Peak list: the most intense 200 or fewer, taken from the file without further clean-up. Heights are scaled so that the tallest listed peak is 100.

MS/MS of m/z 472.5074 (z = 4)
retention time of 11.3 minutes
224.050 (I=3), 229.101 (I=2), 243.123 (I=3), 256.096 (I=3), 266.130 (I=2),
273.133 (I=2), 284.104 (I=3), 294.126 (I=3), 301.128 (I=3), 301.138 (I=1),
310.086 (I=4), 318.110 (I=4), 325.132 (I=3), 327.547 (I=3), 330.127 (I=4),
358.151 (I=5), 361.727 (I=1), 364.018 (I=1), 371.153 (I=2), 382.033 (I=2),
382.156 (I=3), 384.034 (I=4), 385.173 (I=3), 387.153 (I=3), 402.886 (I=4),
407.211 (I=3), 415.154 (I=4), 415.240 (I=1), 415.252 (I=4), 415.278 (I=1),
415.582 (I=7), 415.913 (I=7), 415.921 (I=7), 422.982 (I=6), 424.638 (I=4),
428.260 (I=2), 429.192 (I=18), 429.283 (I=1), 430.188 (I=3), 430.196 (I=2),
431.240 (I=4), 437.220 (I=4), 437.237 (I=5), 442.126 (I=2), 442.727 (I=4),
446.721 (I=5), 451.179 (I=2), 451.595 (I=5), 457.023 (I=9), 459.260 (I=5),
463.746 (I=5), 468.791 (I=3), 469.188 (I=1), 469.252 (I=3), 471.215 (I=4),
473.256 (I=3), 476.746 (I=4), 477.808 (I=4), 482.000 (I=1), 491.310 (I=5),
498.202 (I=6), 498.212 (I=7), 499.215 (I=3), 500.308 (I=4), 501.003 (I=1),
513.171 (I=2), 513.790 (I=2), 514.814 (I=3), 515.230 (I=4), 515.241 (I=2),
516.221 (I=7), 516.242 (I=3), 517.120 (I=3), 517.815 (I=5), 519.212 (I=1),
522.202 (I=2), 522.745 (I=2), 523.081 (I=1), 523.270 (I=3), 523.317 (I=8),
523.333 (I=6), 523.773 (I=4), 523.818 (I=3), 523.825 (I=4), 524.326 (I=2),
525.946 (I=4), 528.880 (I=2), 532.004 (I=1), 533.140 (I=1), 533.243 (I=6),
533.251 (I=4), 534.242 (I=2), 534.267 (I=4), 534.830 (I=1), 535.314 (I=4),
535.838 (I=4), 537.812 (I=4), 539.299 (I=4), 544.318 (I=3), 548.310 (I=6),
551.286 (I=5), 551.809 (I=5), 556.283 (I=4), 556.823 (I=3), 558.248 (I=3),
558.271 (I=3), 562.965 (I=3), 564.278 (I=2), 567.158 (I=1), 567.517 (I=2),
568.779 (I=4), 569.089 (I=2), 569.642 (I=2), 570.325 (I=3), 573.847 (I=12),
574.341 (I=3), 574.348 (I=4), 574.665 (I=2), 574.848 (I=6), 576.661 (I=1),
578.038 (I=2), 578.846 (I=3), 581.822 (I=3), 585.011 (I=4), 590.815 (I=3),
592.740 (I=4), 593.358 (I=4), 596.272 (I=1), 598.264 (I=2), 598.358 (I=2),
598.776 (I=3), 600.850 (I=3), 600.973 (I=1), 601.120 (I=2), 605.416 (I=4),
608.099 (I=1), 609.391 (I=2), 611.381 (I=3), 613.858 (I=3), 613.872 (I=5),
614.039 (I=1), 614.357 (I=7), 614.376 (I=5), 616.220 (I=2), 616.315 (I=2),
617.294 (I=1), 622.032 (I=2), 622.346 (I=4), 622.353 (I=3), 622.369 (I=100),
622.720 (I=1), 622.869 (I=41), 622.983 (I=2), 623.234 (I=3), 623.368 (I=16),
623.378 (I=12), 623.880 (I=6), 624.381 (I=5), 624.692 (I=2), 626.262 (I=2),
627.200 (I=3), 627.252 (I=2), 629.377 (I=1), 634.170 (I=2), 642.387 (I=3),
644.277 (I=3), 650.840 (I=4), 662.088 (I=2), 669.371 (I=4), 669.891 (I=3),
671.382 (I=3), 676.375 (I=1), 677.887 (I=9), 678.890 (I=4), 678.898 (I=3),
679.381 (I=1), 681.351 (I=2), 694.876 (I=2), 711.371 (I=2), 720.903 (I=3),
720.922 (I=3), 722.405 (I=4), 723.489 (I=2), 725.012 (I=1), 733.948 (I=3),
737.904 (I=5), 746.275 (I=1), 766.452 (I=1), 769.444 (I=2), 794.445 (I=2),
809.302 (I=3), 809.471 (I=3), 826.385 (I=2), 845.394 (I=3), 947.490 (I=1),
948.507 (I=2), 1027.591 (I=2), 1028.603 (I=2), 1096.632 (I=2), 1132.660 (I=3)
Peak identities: a2 (273.13) | b2 (301.13) | b3 (358.15) | y10+++ (415.25) | b4 (429.19) | b4 M+1 (430.20) | int TQTK (459.26) | b5-H2O (498.21) | b5-H2O M+1 (499.22) | y8-NH3++ (514.81) | b5 (516.22) | y8++ (523.32) | y8++ M+1 (523.82) | y9++ (573.85) | y9++ M+1 (574.35) | y10-NH3++ (613.86) | y10++ (622.37) | y10++ M+1 (622.87) | y10++ M+2 (623.37) | b6-H2O (626.26) | b6-NH3 (627.25) | b6 (644.28) | y11-NH3++ (677.89) | y12-H2O++ (720.90)
Best match: YHGASQPTQTKRRLML (prob. 90%)
Modified residues: none
Chemical formula: C81H135N27O23S
Calculated monoisotopic mass: 1885.9945 Da
Error: +3.2 ppm
Matched intensity: 33%
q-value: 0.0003
Protein match: Calcium uptake protein 1, mitochondrial (Micu1, Q8VCX5)
Location: 20-35
Measured neutral mass: 1886.000 Da
Residues whose order the peaks leave open: Y1-H2, Q9-L16

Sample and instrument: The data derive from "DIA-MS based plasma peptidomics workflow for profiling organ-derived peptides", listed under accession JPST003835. Species sampled: Mus musculus. Experimental condition: material: liver; extract: endogenous peptide extract. Which protease was used? None; the peptides were measured undigested. Recorded on timsTOF HT.